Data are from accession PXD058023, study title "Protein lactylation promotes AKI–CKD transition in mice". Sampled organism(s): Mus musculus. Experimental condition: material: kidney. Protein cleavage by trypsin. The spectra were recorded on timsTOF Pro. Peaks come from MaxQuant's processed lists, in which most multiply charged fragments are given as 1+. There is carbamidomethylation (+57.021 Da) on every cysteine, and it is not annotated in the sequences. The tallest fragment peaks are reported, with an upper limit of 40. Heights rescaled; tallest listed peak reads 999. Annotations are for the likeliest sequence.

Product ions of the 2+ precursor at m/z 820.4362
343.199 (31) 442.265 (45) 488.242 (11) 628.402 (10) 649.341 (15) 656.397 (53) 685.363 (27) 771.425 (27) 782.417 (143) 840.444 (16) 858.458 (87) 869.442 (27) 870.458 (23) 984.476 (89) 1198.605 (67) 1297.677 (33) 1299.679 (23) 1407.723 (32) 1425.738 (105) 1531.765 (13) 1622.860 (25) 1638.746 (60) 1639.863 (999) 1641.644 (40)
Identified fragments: 343.20 (b(3)), 442.27 (b(4)), 628.40 (a(5)), 649.34 (y(12)++), 656.40 (b(5)), 685.36 (y(7)), 771.43 (b(6)), 782.42 (y(8)), 840.44 (b(7)-H2O), 858.46 (b(7)), 869.44 (y(9)), 984.48 (y(10)), 1198.61 (y(11)), 1297.68 (y(12)), 1407.72 (y(13)-H2O), 1425.74 (y(13)), 1639.86 (parent)
Sequence: TLQVK(+86.04)DSPPDVAGAR [0.90]
Modified residues: hydroxyisobutyrylation on K5
Elemental formula: C70H118N20O25
Theoretical neutral mass: 1638.8577 Da
Precursor mass error: +0.1 ppm
Matched intensity: 90%
Cleavages seen: 7 of 14
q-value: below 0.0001
Observed mass: 1638.858 Da